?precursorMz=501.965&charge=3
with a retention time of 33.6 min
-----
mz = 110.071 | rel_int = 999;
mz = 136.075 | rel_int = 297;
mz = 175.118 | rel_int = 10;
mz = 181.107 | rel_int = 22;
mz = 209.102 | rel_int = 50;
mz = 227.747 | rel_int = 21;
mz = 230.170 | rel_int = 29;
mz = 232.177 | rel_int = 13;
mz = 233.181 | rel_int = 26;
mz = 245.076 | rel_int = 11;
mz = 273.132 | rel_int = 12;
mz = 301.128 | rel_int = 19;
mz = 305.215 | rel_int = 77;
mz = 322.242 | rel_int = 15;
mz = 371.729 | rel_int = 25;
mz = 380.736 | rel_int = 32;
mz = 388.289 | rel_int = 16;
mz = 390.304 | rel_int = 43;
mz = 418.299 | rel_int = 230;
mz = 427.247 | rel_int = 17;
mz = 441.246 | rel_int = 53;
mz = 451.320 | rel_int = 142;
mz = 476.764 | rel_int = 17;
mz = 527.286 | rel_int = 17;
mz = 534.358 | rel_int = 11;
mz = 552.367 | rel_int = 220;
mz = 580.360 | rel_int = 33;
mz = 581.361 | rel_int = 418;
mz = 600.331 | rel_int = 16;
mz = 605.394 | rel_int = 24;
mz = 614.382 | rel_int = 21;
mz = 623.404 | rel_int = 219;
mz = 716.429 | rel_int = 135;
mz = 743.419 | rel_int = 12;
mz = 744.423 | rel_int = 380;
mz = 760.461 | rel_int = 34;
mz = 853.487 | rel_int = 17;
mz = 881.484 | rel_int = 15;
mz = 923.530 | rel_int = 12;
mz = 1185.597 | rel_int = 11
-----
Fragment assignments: y1 at 451.320 | y2 at 552.367 | y3 at 623.404 | y4 at 760.461 | y4^2 at 380.736 | y5 at 923.530 | b1 at 418.299 | b2 at 581.361 | b3 at 744.423 | b4 at 881.484 | b4^2 at 441.246 | b5^2 at 476.764 | b6^2 at 527.286 | y2-H2O at 534.358 | y3-H2O at 605.394 | y4-H2O^2 at 371.729 | a1 at 390.304 | a3 at 716.429 | a4 at 853.487 | internal HA-CO at 181.107 | internal HA at 209.102 | internal YH-CO at 273.132 | internal YH at 301.128 | immonium H at 110.071 | immonium Y at 136.075 | intact tag at 305.215
Proposed peptides:
1. (tmtpro)-LYYHATK(tmtpro) (99%)
Monoisotopic mass: 1502.8742 Da; Backbone bonds with an ion: 6 of 6; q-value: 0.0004; Protein match: Serine/threonine-protein kinase TBK1 (TBK1, Q9UHD2); Residues: 590-596; Observed mass: 1502.873 Da; Order taken from the database: none

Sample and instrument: The sample analysed here came from Homo sapiens. Sample conditions: material: cells. The protease here was trypsin. Ions fragmented via HCD.